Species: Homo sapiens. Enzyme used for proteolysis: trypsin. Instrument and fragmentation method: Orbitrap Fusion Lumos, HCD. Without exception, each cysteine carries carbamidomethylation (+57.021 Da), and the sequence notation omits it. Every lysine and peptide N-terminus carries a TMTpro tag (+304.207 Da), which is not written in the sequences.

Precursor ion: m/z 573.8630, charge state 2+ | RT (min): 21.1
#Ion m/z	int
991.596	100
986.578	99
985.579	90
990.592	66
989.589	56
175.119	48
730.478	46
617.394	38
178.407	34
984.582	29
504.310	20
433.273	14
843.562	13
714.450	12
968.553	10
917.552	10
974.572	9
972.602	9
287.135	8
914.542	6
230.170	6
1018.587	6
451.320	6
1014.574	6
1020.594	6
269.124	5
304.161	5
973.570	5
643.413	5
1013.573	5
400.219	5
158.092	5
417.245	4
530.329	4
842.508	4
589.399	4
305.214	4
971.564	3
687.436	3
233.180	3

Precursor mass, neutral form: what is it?
1145.711 Da, the result of (m/z minus 1.00728) times 2.

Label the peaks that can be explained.
y1-NH3 = 158.092, y1 = 175.119, y2-NH3 = 287.135, y2 = 304.161, cleaved tag = 305.214, y3-NH3 = 400.219, y3 = 417.245, b1 = 433.273, b2 = 504.310, y4 = 530.329, a3 = 589.399, b3 = 617.394, y5 = 643.413, y6 = 714.450, b4 = 730.478, b5 = 843.562, b6 = 972.602

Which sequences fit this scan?
1. QALLIER [99%]

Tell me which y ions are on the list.
y1, y2, y3, y4, y5 and y6.